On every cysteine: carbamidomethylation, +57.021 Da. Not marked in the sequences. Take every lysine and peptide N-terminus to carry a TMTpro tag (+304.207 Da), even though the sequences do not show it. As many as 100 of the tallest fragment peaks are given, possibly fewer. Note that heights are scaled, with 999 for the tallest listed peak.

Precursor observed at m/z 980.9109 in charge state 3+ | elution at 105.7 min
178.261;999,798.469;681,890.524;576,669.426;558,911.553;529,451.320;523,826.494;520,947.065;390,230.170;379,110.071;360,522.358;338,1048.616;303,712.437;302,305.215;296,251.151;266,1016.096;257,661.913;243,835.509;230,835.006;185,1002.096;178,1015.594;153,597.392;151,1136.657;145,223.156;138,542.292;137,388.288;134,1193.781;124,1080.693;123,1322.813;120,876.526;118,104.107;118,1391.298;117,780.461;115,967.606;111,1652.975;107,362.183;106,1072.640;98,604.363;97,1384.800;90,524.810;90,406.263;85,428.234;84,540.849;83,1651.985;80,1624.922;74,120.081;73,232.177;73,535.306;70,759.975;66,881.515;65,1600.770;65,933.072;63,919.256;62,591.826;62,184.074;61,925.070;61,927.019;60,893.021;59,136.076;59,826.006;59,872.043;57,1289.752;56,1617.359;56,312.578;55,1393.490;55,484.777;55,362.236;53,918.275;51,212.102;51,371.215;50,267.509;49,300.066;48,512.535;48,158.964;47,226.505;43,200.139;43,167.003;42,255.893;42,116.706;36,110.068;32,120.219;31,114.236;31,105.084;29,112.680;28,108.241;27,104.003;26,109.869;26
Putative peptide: TEKLLETIDQLHLEFAK, very high
Modified residues: only the fixed ones
Molecular formula: C116[13C]21H225N25[15N]6O38
Precursor mass error: -1.5 ppm
Explained intensity: 62%
Backbone bonds with an ion: 15 of 16
Protein: Alpha-actinin-2 (Actn2, Q9JI91)
Precursor neutral mass: 2939.711 Da
Order not fixed by the main ion series: I8-D9
Interpreted peaks: 451.320 is y(1) | 522.358 is y(2) | 669.426 is y(3) | 798.469 is y(4) | 911.553 is y(5) | 1048.616 is y(6) | 524.810 is y(6)++ | 1289.752 is y(8) | 406.263 is b(1) | 535.306 is b(2) | 967.606 is b(3) | 1080.693 is b(4) | 540.849 is b(4)++ | 1193.781 is b(5) | 597.392 is b(5)++ | 1322.813 is b(6) | 661.913 is b(6)++ | 712.437 is b(7)++ | 1651.985 is b(9) | 826.494 is b(9)++ | 890.524 is b(10)++ | 947.065 is b(11)++ | 1015.594 is b(12)++ | 1136.657 is b(14)++ | 780.461 is y(4)-H2O | 759.975 is b(8)-H2O++ | 881.515 is b(10)-H2O++ | 223.156 is int(LH-CO) | 251.151 is int(LH) | 110.071 is immonium H | 120.081 is immonium F | 305.215 is whole tag | 1016.096 is b(12)++ iso1 | 1652.975 is b(9) iso1

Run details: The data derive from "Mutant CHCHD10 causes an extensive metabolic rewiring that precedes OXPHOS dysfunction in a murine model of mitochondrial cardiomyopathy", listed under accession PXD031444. Sampled organism(s): Mus musculus. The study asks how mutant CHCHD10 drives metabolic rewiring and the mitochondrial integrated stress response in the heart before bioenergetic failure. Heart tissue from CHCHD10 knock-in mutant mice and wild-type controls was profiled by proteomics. Experimental condition: material: heart. Protease for the digest: trypsin. The peptide ions were fragmented by HCD; the mass spectrometer was Orbitrap Fusion Lumos.